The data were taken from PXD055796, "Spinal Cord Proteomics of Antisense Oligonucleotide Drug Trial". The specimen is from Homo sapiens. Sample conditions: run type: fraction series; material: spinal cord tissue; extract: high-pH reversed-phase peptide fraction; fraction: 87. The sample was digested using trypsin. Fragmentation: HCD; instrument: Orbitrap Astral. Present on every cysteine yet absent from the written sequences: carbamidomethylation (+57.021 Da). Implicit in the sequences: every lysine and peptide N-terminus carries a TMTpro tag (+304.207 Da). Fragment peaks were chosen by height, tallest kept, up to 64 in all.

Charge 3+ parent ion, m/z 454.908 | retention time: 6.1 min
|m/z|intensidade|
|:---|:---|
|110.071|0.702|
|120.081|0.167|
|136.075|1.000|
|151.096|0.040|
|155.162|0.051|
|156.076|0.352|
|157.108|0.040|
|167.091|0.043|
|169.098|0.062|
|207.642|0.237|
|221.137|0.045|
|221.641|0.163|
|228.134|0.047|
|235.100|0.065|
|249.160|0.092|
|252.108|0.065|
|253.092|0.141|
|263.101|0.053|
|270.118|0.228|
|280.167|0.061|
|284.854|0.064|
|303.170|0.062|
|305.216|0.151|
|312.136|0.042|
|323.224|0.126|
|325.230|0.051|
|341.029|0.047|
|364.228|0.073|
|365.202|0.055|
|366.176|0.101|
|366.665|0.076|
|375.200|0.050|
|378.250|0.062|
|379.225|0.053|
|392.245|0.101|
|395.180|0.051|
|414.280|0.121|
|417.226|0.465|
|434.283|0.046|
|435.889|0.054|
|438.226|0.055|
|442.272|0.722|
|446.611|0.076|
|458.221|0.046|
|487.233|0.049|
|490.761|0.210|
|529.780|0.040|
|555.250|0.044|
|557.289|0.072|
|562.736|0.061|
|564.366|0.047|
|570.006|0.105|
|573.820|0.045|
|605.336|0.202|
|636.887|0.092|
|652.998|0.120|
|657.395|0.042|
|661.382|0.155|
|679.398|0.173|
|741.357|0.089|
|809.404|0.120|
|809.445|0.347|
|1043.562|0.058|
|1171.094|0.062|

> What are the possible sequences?
HYLDFINH
Confidence: confident, 99%
Could also be: none found

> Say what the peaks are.
y1 156.08
y2 270.12
b1 442.27
b1(2+) 221.64
b2 605.34
b2(2+) 303.17
b4(2+) 417.23
b5(2+) 490.76
y2-H2O 252.11
y2-NH3 253.09
y3-NH3 366.18
y6-NH3 741.36
a1 414.28
internal IN 228.13
internal DF 263.10
internal FIN 375.20
imm(H) 110.07
imm(F) 120.08
imm(Y) 136.08
whole tag 305.22

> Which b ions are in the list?
b1, b2, b4 and b5.